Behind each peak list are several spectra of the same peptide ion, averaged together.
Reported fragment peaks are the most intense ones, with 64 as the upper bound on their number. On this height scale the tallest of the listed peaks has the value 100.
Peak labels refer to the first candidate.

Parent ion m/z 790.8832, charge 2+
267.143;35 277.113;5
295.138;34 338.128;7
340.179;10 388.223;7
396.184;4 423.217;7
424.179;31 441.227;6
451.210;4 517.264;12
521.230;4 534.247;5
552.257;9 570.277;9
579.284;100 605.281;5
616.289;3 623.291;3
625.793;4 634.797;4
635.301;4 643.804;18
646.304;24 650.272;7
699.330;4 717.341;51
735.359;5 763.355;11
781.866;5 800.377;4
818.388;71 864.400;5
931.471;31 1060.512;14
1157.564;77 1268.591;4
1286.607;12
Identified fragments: [(267.143, "a2"), (277.113, "int. FE"), (295.138, "b2"), (340.179, "int. PEL"), (388.223, "y4"), (396.184, "a3"), (424.179, "b3"), (441.227, "int. PELT"), (517.264, "y5"), (521.230, "b4"), (570.277, "y11-H2O 2+"), (579.284, "y11 2+"), (634.797, "y12-H2O 2+"), (635.301, "y12-H2O 2+ isotope"), (643.804, "y12 2+"), (646.304, "y6"), (650.272, "b5"), (699.330, "y7-H2O"), (717.341, "y7"), (735.359, "a6"), (763.355, "b6"), (781.866, "prec-H2O 2+"), (800.377, "y8-H2O"), (818.388, "y8"), (864.400, "b7"), (931.471, "y9"), (1060.512, "y10"), (1157.564, "y11"), (1268.591, "y12-H2O"), (1286.607, "y12")]
Top hit: FFEPELTAEEAAAR
ID confidence: secure
Modified residues: none
Calculated monoisotopic mass: 1579.7518 Da
Bonds covered: 9 of 13
Order not shown by the fragments: A11-R14

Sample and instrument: Material from Zea mays was analysed. Fragmentation type: CID.